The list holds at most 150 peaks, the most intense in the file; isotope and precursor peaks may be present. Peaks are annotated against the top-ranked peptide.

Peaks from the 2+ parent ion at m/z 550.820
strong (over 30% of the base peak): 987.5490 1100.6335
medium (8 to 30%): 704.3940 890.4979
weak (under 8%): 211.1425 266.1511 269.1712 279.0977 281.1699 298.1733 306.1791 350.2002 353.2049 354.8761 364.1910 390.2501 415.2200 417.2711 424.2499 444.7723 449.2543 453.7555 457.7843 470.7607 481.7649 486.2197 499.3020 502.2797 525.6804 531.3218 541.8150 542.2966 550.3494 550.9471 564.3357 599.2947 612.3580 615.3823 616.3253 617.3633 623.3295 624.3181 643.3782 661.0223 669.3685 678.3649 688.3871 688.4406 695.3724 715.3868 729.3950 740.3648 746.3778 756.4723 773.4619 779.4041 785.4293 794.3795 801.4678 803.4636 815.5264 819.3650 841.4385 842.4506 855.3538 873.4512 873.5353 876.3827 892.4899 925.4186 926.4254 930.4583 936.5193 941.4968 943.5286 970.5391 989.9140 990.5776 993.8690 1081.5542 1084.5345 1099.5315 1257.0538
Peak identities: b2+ at 211.1425, b3+ at 298.1733, internal VSDL at 415.2200, internal PSVSD at 486.2197, precursor-H2O++ at 541.8150, y4+ at 617.3633, y5+ at 704.3940, y6+ at 803.4636, y7+ at 890.4979, y8+ at 987.5490, precursor+ at 1100.6335
Interpretation: IPSVSDLK[+86.0368]R
Posterior probability: 85%
Lower-ranked matches: something unlisted [15%]
PTMs: hydroxyisobutyrylation on K8
Bonds covered: 5 of 8
Protein: Elongation factor G, mitochondrial (Gfm1, Q8K0D5)
Location: 274-282
Order not fixed by the main ion series: D6-R9

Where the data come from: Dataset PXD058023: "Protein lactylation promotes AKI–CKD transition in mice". Taxon: Mus musculus. Proteins were digested with trypsin. Note that the instrument was timsTOF Pro. These are deconvoluted peaks, so an ion of higher charge, the precursor included, can appear at its 1+ m/z.